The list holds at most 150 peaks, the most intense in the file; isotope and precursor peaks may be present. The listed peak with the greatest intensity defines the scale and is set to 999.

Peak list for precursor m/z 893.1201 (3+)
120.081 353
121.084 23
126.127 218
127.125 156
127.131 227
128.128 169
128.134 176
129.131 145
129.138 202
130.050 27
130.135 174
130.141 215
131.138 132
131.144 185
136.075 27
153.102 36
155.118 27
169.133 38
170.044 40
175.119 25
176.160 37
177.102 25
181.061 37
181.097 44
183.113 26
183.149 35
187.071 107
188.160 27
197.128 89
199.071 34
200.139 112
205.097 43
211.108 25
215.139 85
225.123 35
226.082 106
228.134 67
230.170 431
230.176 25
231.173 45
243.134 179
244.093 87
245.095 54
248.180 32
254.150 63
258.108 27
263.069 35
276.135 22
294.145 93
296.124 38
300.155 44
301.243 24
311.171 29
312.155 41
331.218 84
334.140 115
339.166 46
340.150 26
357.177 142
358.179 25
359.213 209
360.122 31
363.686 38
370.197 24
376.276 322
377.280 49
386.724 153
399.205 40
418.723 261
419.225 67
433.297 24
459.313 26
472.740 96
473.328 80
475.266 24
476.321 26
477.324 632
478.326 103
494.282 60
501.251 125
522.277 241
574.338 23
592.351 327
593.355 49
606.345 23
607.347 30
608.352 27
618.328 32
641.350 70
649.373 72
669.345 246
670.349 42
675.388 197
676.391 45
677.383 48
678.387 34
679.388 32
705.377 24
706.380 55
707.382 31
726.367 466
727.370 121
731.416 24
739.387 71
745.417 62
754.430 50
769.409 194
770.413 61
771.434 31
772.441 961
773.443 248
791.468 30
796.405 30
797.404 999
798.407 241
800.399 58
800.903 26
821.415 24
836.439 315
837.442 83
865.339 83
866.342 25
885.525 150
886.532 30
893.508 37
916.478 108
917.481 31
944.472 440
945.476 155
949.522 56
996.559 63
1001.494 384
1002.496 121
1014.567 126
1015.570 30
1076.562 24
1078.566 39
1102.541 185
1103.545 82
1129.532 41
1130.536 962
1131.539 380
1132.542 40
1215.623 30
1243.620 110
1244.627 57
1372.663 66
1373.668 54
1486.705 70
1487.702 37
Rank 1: [TMT6plex]-EYFGAFGEIENIELPM[Oxidation]DTK[TMT6plex] (firm)
PTMs: a TMT 6/10/11-plex tag on the N-terminus, oxidation on M16 and a TMT 6/10/11-plex tag on K19 | Precursor error: -0.5 ppm | Backbone bonds with an ion: 18 of 18 | From protein: Heterogeneous nuclear ribonucleoprotein D-like (Hnrnpdl, Q3SWU3) | Organism: Rattus norvegicus | Measured neutral mass: 2676.338 Da | Order not shown by the fragments: none
Peak labels:
ion	m/z
y1	376.276
y2	477.324
y3	592.351
y4	739.387
y4++	370.197
y5	836.439
y5++	418.723
y6	949.522
y6++	475.266
y7	1078.566
b1	359.213
b2	522.277
b3	669.345
b4	726.367
b5	797.404
b6	944.472
b7	1001.494
b8	1130.536
b9	1243.620
b10	1372.663
b11	1486.705
y2-H2O	459.313
y3-H2O	574.338
y4-CH4SO	675.388
y5-CH4SO	772.441
y5-CH4SO++	386.724
y6-CH4SO	885.525
y7-CH4SO	1014.567
a1	331.218
a2	494.282
a3	641.350
a5	769.409
a6	916.478
a8	1102.541
a9	1215.623
int. FG-CO	177.102
int. GE	187.071
int. NI-CO	200.139
int. FG	205.097
int. EI-CO	215.139
int. EI-H2O	225.123
int. EN-H2O	226.082
int. NI	228.134
int. EI	243.134
int. EN	244.093
int. PM[Oxidation]	245.095
int. M[Oxidation]D	263.069
int. FGA	276.135
int. GEI	300.155
int. FGE	334.140
int. IEN-H2O	339.166
int. IEN	357.177
int. LPM[Oxidation]	358.179
int. PM[Oxidation]D	360.122
immonium F	120.081
immonium Y	136.075
cleaved tag	230.170
reporter	126.127
reporter	127.125
reporter	127.131
reporter	128.128
reporter	128.134
reporter	129.131
reporter	129.138
reporter	130.135
reporter	130.141
reporter	131.138
reporter	131.144
immonium F iso1	121.084
cleaved tag iso1	231.173
y1 iso1	377.280
y5++ iso1	419.225
y2 iso1	478.326
y3 iso1	593.355
b3 iso1	670.349
y4-CH4SO iso1	676.391
b4 iso1	727.370
a5 iso1	770.413
y5-CH4SO iso1	773.443
b5 iso1	798.407
y5 iso1	837.442
y6-CH4SO iso1	886.532
a6 iso1	917.481
b6 iso1	945.476
b7 iso1	1002.496
y7-CH4SO iso1	1015.570
a8 iso1	1103.545
b8 iso1	1131.539
b8 iso2	1132.542
b9 iso1	1244.627
b10 iso1	1373.668
b11 iso1	1487.702

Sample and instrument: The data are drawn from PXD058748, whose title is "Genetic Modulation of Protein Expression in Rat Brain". Sample from Rattus norvegicus. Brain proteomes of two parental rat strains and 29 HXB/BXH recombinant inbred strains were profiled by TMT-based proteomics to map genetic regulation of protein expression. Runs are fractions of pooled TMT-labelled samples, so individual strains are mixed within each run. The sample: material: whole brain. The proteins underwent trypsin digestion. Note that the data were acquired on Orbitrap Fusion with HCD fragmentation.